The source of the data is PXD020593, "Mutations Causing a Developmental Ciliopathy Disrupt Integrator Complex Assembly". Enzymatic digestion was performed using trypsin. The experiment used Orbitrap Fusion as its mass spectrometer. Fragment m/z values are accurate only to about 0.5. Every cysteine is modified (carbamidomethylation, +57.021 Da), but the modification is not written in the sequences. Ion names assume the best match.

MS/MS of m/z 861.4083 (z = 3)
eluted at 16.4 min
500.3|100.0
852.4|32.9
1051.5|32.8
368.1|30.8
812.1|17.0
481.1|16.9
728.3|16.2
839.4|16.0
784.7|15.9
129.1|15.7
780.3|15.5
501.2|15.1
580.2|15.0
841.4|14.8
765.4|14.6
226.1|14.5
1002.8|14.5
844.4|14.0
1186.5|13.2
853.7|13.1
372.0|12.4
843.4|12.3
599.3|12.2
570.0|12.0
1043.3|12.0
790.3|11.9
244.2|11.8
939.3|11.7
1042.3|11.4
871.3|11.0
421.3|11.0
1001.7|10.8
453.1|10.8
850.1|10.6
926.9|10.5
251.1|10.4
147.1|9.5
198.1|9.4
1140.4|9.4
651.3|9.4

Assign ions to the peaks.
500.3 y4 | 1051.5 y18++ | 368.1 b3 | 481.1 b4 | 728.3 y6 | 784.7 y20+++ | 780.3 b7 | 501.2 y4 M+1 | 580.2 b5 | 841.4 y7 | 844.4 y14++ | 1186.5 y10 | 599.3 y5 | 1042.3 b18++ or y18-H2O++ | 871.3 b15++ | 421.3 y7++ | 147.1 y1 | 651.3 b6

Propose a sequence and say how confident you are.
{"TEHIVAEDDEEQDTELEVPQKK": "99%"}

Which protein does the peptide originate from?
LD43724p (Mink, Q9VC08, Drosophila melanogaster), residues 152 to 173.